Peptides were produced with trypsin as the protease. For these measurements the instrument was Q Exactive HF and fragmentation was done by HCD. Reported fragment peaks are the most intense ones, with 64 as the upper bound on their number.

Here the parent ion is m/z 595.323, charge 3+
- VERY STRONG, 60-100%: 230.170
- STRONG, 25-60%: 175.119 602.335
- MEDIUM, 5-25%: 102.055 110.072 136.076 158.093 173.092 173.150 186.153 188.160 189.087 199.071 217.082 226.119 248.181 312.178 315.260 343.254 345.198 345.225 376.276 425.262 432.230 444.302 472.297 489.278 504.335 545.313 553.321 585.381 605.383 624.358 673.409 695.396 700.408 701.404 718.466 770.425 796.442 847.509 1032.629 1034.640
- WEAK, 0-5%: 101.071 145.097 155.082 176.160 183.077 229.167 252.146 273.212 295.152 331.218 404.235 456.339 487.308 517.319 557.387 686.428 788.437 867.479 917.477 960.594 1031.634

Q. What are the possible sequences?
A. [+229.1629]-DSLGVSEATAAQLHR - 99%

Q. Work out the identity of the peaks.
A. Q immonium (101.071), E immonium (102.055), H immonium (110.072), y1-17 (158.093), y1 (175.119), tag ion (230.170), y2-17 (295.152), y2 (312.178), b1 (345.198), a2 (404.235), y3 (425.262), b2 (432.230), a3 (517.319), b3 (545.313), y4 (553.321), b4 (602.335), y5 (624.358), a5 (673.409), y6 (695.396), b5 (701.404), b6-18 (770.425), b6 (788.437), y7 (796.442), y8 (867.479), b7 (917.477)

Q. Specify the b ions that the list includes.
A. b1, b2, b3, b4, b5, b6 and b7.

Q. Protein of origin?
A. Tic110 (Tic110, R1ELU4), residues 310 to 324; number of other genes with the same peptide: 1.

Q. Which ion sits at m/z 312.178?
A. The peak at m/z 312.178 is the ion y2, which here means the last 2 residues (HR), charge 1+.

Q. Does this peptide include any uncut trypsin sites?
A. No.